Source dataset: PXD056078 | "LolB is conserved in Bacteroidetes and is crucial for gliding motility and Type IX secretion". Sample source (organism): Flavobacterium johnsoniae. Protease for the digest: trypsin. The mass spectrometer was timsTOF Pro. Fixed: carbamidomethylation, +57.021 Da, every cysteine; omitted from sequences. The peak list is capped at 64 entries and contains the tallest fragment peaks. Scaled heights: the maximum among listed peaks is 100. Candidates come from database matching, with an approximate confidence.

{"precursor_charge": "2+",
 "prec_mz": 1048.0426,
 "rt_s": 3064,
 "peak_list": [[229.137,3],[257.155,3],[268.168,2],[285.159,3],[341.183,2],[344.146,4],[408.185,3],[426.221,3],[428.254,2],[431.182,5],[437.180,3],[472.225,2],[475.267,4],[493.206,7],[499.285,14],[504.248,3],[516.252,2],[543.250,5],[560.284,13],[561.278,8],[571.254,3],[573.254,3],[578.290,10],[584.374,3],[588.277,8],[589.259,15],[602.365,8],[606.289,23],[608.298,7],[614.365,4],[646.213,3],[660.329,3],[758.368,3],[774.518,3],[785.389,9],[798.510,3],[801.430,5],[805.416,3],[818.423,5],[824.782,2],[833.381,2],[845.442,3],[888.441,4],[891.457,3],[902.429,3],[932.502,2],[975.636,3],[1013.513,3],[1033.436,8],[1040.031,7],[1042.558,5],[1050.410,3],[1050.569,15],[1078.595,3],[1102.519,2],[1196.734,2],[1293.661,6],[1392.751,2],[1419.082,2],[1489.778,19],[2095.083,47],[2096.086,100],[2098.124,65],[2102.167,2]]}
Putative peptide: ASYNGIPVSQFLSEDVLQK - fairly high, 90%
Bond coverage: 6 of 18
Protein match: Malate dehydrogenase (mdh, A5FHP3)
Species: Flavobacterium johnsoniae
Measured neutral mass: 2094.071 Da
Specificity: one end was not made by the enzyme
Residues whose order the peaks leave open: A1-G5, S9-Q10, F11-L12, S13-K19
Fragment matches:
493.206,b5
578.290,a6
588.277,b6-H2O
589.259,b6-NH3
606.289,b6
785.389,b8-NH3
818.423,y7
1078.595,y9
1293.661,y11
1392.751,y12
1489.778,y13
2095.083,prec
2096.086,prec 13C